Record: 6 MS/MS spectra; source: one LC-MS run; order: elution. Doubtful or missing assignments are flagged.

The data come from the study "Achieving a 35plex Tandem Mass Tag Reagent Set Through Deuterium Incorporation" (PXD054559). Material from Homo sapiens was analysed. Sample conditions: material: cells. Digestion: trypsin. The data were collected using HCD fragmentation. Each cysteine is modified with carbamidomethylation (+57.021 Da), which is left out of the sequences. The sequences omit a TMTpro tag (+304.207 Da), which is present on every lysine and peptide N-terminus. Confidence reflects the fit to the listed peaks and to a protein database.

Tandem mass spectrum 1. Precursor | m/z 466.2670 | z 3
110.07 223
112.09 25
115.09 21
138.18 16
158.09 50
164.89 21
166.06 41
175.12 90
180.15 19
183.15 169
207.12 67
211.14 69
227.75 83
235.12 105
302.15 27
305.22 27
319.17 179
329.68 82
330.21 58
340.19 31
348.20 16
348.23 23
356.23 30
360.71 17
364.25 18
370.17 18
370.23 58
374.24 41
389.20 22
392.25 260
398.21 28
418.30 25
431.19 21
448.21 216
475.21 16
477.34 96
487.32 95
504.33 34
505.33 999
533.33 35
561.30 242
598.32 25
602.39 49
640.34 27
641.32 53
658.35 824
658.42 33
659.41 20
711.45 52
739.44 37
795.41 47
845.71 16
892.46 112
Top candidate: SLPHPLEGSR
Posterior probability: 99%
Close rivals: -
Fragment assignments:
y1: 175.12
y3: 319.17
y4: 448.21
y5: 561.30
y6: 658.35
y6 2+: 329.68
y7: 795.41
y7 2+: 398.21
y8: 892.46
b1: 392.25
b2: 505.33
b3: 602.39
b4: 739.44
b4 2+: 370.23
y1-NH3: 158.09
y3-NH3: 302.15
y4-NH3: 431.19
y6-H2O: 640.34
y6-NH3: 641.32
y7-H2O 2+: 389.20
b2-H2O: 487.32
a1: 364.25
a2: 477.34
a4: 711.45
LP-CO internal: 183.15
PH-CO internal: 207.12
LP internal: 211.14
PH internal: 235.12
PLE internal: 340.19
LPH internal: 348.20
immonium H: 110.07
immonium R-NH3: 112.09
cleaved tag: 305.22

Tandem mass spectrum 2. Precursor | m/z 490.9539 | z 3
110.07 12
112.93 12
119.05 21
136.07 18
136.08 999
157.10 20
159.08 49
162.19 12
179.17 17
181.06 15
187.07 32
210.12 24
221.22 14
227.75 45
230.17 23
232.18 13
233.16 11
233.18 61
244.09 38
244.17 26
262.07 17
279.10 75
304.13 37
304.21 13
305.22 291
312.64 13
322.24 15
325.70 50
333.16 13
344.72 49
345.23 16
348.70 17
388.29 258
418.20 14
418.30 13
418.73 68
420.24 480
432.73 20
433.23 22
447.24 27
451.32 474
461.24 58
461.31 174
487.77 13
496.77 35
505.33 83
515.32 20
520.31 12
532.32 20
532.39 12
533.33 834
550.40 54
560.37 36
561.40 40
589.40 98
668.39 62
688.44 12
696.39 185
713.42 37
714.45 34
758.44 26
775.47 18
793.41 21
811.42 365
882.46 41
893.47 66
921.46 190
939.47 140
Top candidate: not identified

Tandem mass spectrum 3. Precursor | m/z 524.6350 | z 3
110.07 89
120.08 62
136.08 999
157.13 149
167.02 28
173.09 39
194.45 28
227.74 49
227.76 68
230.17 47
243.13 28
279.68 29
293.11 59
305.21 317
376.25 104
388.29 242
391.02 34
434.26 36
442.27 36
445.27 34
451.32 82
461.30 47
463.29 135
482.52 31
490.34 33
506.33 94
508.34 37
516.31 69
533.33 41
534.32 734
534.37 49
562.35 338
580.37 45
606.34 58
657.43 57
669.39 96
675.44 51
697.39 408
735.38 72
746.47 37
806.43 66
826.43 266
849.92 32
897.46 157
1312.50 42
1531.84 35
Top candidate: ASAYEALE[Dehydrated]K
Posterior probability: 80%
Close rivals: -
Fragment assignments:
y1: 451.32
y2: 562.35
y3: 675.44
y4: 746.47
b1: 376.25
b2: 463.29
b3: 534.32
b4: 697.39
b5: 826.43
b6: 897.46
y3-H2O: 657.43
b2-H2O: 445.27
b3-H2O: 516.31
a3: 506.33
a4: 669.39
YE internal: 293.11
immonium Y: 136.08
cleaved tag: 305.21

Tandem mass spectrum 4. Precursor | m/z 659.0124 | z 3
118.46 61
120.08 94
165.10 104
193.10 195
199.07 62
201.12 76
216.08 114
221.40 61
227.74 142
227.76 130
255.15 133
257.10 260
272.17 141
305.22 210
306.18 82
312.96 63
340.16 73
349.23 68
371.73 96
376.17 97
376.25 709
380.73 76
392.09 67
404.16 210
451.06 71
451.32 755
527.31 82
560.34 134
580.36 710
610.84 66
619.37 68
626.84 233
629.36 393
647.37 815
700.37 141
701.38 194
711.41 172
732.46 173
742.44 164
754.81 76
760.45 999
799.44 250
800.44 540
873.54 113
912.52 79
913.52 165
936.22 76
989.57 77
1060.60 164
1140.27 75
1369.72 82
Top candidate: APSSLIDDCMEK picked at isotope +1
Posterior probability: 99%
Close rivals: -
Fragment assignments:
y1: 451.32
y2: 580.36
y3: 711.41
b1: 376.25
b3: 560.34
b4: 647.37
b5: 760.45
b6: 873.54
b4-H2O: 629.36
b5-H2O: 742.44
a5: 732.46
SL internal: 201.12
cleaved tag: 305.22

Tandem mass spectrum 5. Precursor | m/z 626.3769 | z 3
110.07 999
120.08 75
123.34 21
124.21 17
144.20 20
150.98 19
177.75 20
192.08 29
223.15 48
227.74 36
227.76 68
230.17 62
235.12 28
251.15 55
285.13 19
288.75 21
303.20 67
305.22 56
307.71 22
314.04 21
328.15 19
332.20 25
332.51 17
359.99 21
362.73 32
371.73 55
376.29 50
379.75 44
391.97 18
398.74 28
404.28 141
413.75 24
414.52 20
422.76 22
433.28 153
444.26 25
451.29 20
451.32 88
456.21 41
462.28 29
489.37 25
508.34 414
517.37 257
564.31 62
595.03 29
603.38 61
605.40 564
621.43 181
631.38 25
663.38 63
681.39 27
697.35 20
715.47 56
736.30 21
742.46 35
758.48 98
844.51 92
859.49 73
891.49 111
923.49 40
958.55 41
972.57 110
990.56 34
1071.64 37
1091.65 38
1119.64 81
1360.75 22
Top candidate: VLPTEQFHLGK
Posterior probability: 99%
Close rivals: -
Fragment assignments:
y1: 451.32
y2: 508.34
y3: 621.43
y4: 758.48
y4 2+: 379.75
y9: 1360.75
b1: 404.28
b2: 517.37
b4: 715.47
b5: 844.51
b6: 972.57
b7: 1119.64
a1: 376.29
a2: 489.37
HL-CO internal: 223.15
HL internal: 251.15
FH internal: 285.13
PTE internal: 328.15
PTEQ internal: 456.21
immonium H: 110.07
immonium F: 120.08
cleaved tag: 305.22

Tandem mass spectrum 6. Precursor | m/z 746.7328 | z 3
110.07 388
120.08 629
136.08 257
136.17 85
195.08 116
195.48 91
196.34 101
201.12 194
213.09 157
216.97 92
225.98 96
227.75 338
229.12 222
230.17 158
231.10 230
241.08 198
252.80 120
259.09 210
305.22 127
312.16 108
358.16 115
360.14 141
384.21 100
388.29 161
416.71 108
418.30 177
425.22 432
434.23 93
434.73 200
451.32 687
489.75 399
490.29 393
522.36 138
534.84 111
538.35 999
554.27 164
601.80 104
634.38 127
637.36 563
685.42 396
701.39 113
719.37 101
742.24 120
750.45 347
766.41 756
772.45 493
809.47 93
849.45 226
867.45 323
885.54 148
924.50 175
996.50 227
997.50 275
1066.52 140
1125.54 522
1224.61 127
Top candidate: ANFETEEVELSFSK
Posterior probability: 99%
Close rivals: -
Fragment assignments:
y1: 451.32
y2: 538.35
y3: 685.42
y4: 772.45
y5: 885.54
b2: 490.29
b3: 637.36
b4: 766.41
b5: 867.45
b6: 996.50
b7: 1125.54
b8: 1224.61
b5-H2O: 849.45
LS internal: 201.12
ET-H2O internal: 213.09
EV internal: 229.12
ET internal: 231.10
EE-H2O internal: 241.08
EE internal: 259.09
EEV internal: 358.16
ETE internal: 360.14
immonium F: 120.08
cleaved tag: 305.22
b6 isotope: 997.50